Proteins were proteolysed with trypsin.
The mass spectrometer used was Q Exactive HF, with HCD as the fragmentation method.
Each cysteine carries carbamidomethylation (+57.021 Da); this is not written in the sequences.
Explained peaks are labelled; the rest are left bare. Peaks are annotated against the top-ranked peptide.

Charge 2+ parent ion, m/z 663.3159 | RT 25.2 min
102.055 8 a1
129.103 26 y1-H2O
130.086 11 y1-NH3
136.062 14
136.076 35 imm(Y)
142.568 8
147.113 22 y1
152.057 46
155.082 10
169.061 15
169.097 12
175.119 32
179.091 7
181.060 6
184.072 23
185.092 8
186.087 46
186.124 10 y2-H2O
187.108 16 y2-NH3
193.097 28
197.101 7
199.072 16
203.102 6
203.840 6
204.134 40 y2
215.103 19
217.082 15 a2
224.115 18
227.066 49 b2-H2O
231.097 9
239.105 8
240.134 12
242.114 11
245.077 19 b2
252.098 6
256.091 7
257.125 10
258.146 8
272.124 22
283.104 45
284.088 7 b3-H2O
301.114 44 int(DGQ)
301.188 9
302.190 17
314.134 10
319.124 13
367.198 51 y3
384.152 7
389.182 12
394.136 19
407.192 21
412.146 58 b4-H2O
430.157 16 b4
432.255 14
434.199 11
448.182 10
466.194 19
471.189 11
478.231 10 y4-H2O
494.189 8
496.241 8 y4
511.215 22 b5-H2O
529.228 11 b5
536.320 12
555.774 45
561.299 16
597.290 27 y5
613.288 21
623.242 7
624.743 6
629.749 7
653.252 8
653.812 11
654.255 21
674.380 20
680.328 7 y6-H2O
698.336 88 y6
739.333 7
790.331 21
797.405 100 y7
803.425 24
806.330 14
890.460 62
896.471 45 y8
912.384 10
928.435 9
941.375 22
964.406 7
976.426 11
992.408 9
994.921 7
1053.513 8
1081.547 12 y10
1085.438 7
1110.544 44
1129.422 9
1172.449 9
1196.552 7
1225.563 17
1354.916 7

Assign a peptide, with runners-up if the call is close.
EDGQVVTTEYGK
Probability: 0.99

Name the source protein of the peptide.
Jacalin-related lectin 23 (JAL23, O80948, Arabidopsis thaliana), residues 49 to 60 (not unique: other genes encoding it, 2).

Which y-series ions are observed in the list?
y1, y2, y3, y4, y5, y6, y7, y8 and y10.

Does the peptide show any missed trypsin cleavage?
Zero missed sites.

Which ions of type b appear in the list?
b2, b4 and b5.